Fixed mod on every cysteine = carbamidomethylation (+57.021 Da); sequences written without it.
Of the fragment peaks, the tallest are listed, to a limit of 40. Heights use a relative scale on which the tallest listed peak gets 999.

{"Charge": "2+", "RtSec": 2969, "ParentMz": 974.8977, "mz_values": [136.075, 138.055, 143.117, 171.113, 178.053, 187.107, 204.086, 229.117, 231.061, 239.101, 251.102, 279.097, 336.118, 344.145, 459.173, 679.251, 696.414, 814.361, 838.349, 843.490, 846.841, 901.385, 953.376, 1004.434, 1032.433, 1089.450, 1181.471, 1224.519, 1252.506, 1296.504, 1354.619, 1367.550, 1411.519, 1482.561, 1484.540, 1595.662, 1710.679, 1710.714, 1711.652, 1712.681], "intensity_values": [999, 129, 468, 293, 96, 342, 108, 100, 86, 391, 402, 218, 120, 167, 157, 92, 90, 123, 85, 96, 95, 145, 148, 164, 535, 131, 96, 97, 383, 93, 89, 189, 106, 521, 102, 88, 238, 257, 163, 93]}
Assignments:
* 239.101 = y(2) +YG
* 171.113 = b(2) +GL
* 814.361 = b(7)
* 901.385 = b(8) +S
* 1032.433 = b(9) +M
* 1089.450 = b(10) +G
* 1252.506 = b(11) +Y
* 1367.550 = b(12) +D
* 1482.561 = b(13) +D
* 1595.662 = b(14) +L
* 1710.679 = b(15) +D
* 336.118 = y(3)-H2O
* 679.251 = y(6)-H2O
* 846.841 = b(15)-H2O++
* 143.117 = a(2)
* 1004.434 = a(9)
* 1224.519 = a(11)
* 229.117 = int DL
* 231.061 = int DD
* 251.102 = int YD-CO
* 279.097 = int YD
* 344.145 = int DDL
* 136.075 = imm. Y
Putative peptide: GLEDDQRSMGYDDLDYG
How sure: firm
Mods: none | Molecular formula: C80H117N21O34S | Theoretical neutral mass: 1947.7793 Da | Mass error: +0.8 ppm | Explained intensity: 73% | Bonds covered: 10 of 16 | Observed mass: 1947.781 Da | Order not fixed by the main ion series: G1-L2, E3-R7, Y16-G17

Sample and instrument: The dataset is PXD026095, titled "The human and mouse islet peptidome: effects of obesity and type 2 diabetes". The study's record names Homo sapiens and Mus musculus. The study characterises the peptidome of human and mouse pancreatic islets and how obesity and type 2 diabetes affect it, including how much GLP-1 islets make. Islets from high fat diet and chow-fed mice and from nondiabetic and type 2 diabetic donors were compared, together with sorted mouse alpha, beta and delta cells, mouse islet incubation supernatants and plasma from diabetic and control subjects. Digestion protocol: none (no protease). For these measurements the instrument was Q Exactive.